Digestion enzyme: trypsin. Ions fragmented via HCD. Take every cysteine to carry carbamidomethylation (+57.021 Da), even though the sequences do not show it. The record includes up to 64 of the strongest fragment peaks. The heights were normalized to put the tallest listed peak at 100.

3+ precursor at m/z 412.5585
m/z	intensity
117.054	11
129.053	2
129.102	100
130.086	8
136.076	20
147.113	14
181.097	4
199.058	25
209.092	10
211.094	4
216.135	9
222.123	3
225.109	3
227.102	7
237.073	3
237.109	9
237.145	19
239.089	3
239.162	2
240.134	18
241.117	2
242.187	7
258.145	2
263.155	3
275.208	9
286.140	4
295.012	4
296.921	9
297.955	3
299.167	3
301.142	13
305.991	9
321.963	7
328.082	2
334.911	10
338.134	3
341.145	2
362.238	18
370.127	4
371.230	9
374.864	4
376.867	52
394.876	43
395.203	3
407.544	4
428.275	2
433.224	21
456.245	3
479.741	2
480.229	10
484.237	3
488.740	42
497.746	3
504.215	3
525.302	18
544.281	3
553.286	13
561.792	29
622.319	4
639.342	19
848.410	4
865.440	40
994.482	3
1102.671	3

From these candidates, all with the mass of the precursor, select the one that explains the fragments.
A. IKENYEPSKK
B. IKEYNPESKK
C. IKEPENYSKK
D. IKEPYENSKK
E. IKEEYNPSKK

Answer C: IKEPENYSKK.

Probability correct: 99%
Assignments:
y1-H2O 129.102
y1-NH3 130.086
immonium Y 136.076
y1 147.113
b2 242.187
y4^2 263.155
y2 275.208
b5^2 299.167
int(PEN) 341.145
y3 362.238
b3 371.230
y9^3 374.864
y7^2 433.224
int(KEPE) 484.237
y8-H2O^2 488.740
y8^2 497.746
y4 525.302
y9-NH3^2 553.286
y9^2 561.792
y5-NH3 622.319
y5 639.342
y7-NH3 848.410
y7 865.440
y8 994.482